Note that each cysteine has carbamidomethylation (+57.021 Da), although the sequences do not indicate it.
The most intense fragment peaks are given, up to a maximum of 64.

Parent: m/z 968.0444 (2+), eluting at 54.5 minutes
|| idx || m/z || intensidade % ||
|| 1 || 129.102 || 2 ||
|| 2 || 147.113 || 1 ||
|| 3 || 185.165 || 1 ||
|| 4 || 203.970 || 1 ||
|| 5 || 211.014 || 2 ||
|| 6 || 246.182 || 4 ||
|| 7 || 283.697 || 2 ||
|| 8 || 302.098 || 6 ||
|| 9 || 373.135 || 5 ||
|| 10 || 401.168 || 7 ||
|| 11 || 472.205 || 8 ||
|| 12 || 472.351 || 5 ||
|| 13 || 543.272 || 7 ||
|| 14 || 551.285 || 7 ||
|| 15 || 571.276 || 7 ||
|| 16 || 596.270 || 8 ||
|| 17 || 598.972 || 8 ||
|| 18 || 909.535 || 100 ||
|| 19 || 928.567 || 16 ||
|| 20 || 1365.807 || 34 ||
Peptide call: AN[+0.9840]GEVVVDKIPAGPDLIVK
Certainty: 85%
Competing matches: other (prob. 15%)
Molecular formula: C87H147N21O28 | Bonds covered: 7 of 18 | Measured neutral mass: 1934.074 Da
Fragment matches: 147.113 y1, 246.182 y2, 472.351 y4, 909.535 y9, 373.135 b4, 472.205 b5, 571.276 b6, 129.102 y1-H2O, 302.098 int. N[+0.9840]GE, 401.168 int. N[+0.9840]GEV, 551.285 int. PAGPDL

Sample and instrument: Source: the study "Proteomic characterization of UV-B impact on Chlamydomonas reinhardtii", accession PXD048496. The material is from Chlamydomonas reinhardtii. The sample: material: cells, membrane-enriched pellet; treatment: UV-B; time: 16 h; medium: High Salt Medium. Digestion protease: trypsin. Measurements were performed with Q Exactive HF as the instrument.